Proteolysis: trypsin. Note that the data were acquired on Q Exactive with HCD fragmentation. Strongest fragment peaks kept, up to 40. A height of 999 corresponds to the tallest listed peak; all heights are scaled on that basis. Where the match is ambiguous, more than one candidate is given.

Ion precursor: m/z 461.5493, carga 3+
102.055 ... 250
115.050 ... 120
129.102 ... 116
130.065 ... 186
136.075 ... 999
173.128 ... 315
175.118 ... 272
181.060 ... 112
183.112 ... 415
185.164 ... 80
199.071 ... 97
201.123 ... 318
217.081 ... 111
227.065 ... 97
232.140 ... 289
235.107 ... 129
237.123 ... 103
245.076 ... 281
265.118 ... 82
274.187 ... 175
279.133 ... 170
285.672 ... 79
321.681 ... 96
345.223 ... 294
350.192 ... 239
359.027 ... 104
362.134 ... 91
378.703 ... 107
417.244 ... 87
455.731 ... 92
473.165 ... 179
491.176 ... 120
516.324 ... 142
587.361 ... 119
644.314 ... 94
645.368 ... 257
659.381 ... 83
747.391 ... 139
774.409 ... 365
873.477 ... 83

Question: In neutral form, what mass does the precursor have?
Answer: Computed: 1381.626 Da. Method: (m/z − 1.00728) × 3.

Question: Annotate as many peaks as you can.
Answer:
136.075 immonium Y
201.123 a2
345.223 y3
232.140 y2
175.118 y1
102.055 a1
747.391 y5
587.361 y4
455.731 y6²⁺
285.672 y4-NH3²⁺

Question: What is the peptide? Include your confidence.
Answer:
1) EVDEYC[Carbamidomethyl]K[GG]IGR	95%

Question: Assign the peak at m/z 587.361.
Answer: Ion y4 is the peak at m/z 587.361: the last 4 residues (KIGR), charge 1+.